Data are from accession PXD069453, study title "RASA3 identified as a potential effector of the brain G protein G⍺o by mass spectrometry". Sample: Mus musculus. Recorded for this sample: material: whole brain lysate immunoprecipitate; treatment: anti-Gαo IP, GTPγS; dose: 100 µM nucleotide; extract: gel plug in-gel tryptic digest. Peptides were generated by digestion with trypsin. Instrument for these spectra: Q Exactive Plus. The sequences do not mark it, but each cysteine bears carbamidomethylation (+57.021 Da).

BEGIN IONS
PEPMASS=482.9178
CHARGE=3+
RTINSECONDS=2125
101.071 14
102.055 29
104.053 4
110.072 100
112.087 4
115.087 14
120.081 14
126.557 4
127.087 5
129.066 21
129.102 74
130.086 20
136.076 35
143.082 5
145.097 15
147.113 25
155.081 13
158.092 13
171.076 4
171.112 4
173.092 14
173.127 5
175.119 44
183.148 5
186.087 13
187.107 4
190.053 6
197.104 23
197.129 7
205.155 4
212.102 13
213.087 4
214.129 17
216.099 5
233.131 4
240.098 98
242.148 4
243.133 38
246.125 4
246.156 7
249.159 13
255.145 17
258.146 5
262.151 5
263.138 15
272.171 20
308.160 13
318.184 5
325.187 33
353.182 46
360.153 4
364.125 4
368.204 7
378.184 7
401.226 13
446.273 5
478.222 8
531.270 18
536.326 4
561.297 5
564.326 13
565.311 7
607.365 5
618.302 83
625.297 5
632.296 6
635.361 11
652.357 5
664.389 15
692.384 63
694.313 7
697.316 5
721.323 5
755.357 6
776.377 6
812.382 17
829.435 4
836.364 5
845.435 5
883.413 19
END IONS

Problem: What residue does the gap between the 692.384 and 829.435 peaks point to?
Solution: Observed difference: 137.051. Matching residue: histidine (H). Residue mass: 137.059.

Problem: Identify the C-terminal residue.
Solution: Arginine, symbol R.

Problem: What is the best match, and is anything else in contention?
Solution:
- GRPGPVAGHSQMPR	0.99

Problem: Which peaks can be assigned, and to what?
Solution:
m/z 110.072: imm. H
m/z 618.302: y5
m/z 692.384: b8
m/z 175.119: y1
m/z 325.187: internal GPVA
m/z 197.104: b2-NH3
m/z 272.171: y2
m/z 883.413: y8
m/z 531.270: y4
m/z 255.145: y2-NH3
m/z 812.382: y7
m/z 214.129: b2
m/z 664.389: a8
m/z 101.071: imm. Q
m/z 158.092: y1-NH3
m/z 564.326: b6
m/z 635.361: b7
m/z 378.184: y6++
m/z 368.204: b4
m/z 755.357: y6
m/z 607.365: a7
m/z 318.184: b7++
m/z 829.435: b9
m/z 536.326: a6
m/z 104.053: imm. M
m/z 233.131: b5++
m/z 112.087: imm. R-NH3

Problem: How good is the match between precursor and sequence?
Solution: Error in ppm: +0.4 (calculated m/z 482.9176).

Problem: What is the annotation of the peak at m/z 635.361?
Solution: m/z 635.361 is b7: the first 7 residues (GRPGPVA), charge 1+.

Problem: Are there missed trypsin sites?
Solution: None present.